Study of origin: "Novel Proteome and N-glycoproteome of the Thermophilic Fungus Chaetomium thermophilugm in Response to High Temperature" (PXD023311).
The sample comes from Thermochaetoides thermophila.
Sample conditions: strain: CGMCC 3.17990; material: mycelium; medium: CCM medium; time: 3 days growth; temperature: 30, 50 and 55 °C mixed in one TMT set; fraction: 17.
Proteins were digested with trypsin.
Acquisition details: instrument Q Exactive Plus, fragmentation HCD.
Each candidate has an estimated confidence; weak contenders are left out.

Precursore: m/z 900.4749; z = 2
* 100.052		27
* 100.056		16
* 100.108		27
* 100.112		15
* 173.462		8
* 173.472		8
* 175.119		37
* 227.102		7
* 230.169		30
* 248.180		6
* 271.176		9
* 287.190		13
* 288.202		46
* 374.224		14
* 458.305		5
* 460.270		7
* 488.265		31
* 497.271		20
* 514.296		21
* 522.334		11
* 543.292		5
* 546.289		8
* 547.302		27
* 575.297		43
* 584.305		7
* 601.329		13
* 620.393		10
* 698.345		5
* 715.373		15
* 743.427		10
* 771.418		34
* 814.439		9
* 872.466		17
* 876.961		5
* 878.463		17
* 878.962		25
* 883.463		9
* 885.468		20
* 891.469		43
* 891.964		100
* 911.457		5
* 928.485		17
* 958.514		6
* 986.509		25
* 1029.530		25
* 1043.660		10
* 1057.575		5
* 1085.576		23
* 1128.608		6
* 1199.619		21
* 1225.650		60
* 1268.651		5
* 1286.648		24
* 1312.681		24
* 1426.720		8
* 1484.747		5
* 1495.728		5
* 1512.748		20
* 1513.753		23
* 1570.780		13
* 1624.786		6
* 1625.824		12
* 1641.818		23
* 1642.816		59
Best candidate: [TMT6plex]-GSNSPVTNVNSPEIR
Confidence in the match: almost certain
Monoisotopic mass: 1798.9376 Da
Precursor error: -1.3 ppm
Neutral mass: 1798.935 Da
Cleavage: one end was not made by the enzyme
Order not shown by the fragments: P5-V6, P12-E13
Assignments: 175.119 y(1) +R; 288.202 y(2) +I; 514.296 y(4) +PE; 601.329 y(5) +S; 715.373 y(6) +N; 814.439 y(7) +V; 928.485 y(8) +N; 1029.530 y(9) +T; 1225.650 y(11) +PV; 1312.681 y(12) +S; 1426.720 y(13) +N; 1513.753 y(14) +S; 287.190 b(1) +[TMT6plex]-G; 374.224 b(2) +S; 488.265 b(3) +N; 575.297 b(4) +S; 771.418 b(6) +PV; 872.466 b(7) +T; 986.509 b(8) +N; 1085.576 b(9) +V; 1199.619 b(10) +N; 1286.648 b(11) +S; 1512.748 b(13) +PE; 1625.824 b(14) +I; 271.176 y(2)-NH3; 497.271 y(4)-NH3; 584.305 y(5)-NH3; 698.345 y(6)-NH3; 911.457 y(8)-NH3; 1268.651 b(11)-H2O; 1495.728 b(13)-NH3; 460.270 a(3); 547.302 a(4); 743.427 a(6); 958.514 a(8); 1057.575 a(9); 1484.747 a(13); 891.469 prec-H2O^2; 891.964 prec-NH3^2; 227.102 internal PE; 230.169 whole tag